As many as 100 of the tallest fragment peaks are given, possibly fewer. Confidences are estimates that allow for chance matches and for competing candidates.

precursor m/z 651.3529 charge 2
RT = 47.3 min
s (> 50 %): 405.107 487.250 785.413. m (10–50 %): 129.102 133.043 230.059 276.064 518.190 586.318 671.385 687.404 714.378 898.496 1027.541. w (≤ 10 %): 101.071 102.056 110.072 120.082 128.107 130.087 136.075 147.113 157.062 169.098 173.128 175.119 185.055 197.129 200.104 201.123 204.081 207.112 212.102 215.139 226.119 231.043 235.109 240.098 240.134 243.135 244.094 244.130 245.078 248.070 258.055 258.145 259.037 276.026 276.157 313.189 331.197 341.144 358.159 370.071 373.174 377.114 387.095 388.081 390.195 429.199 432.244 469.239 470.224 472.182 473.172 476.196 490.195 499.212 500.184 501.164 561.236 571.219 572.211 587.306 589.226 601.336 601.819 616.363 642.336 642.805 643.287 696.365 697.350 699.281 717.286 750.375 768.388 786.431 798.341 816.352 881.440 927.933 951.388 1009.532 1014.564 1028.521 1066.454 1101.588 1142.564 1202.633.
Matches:
- VTSNNVAALTPSK (90%)
Modifications: none; Mass error: -5.7 ppm; Explained intensity: 10%; Protein match: Aminomethyltransferase (gcvT, A0A412PGZ2); Position in protein: 68-80; Taxon: Bacteroides intestinalis; Measured neutral mass: 1300.691 Da
Annotation: y1-18 = 129.102, y1-17 = 130.087, y1 = 147.113, a2 = 173.128, b2 = 201.123, y3-18 = 313.189, y3 = 331.197, y4 = 432.244, b5-17 = 499.212, y12(2+) = 601.819, y6 = 616.363, y7 = 687.404, y10 = 1014.564, y11 = 1101.588, y12 = 1202.633
Probable co-eluting peptide: C[+57.0215]DELAQVPNEK, charge 2, m/z 651.80; its peaks: b2 = 276.064, y2 = 276.157, y3 = 390.195, b3 = 405.107, y4 = 487.250, b4 = 518.190, y5 = 586.318, b5 = 589.226, y6 = 714.378, b6 = 717.286, y7 = 785.413, b7 = 816.352, y8 = 898.496, y9 = 1027.541, y10 = 1142.564

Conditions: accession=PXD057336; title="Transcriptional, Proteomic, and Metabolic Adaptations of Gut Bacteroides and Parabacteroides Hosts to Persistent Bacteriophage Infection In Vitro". The enzyme used for digestion was trypsin. Spectra from Orbitrap Exploris 480, fragmentation method HCD.